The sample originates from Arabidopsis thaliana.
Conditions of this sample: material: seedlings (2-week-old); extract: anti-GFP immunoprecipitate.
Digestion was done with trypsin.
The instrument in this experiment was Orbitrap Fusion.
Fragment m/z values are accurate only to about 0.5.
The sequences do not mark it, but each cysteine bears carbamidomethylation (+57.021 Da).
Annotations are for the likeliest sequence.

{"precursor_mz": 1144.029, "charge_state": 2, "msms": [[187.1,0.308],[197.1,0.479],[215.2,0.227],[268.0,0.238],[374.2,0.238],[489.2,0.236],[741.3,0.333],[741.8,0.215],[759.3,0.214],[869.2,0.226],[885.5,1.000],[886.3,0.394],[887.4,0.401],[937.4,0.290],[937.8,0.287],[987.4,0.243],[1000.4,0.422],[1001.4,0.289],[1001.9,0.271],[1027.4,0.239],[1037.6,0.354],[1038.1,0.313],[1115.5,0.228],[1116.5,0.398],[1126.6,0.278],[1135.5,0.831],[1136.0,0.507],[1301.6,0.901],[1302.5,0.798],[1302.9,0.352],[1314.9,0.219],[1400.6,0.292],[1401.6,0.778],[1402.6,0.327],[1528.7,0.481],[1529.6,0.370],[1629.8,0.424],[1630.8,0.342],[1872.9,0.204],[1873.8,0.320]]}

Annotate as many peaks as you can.
885.5 (y8), 1301.6 (y11), 1135.5 (p-H2O++), 1302.5 (y11 isotope), 1136.0 (p-NH3++), 1528.7 (y14), 197.1 (b2-H2O), 1629.8 (y15), 1000.4 (y9), 887.4 (b10), 886.3 (y8 isotope), 1529.6 (y14 isotope), 1630.8 (y15 isotope), 741.3 (y6 or b8-H2O), 187.1 (a2), 1400.6 (y12), 937.4 (y18++), 1001.4 (y9 isotope), 1001.9 (y19++), 374.2 (y3), 489.2 (y4), 1115.5 (y10), 215.2 (b2), 759.3 (b8), 1872.9 (y18)

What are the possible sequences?
LTAEGGETGAVWDDGSHDDVKK
Conf.: 0.99

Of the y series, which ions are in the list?
y3, y4, y8, y9, y10, y11, y12, y14, y15, y18 and y19.

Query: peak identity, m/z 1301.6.
The m/z 1301.6 peak is y11, meaning the last 11 residues (WDDGSHDDVKK), charge 1+.

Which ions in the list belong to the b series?
b2, b8 and b10.

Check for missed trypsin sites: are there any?
1, located after K21.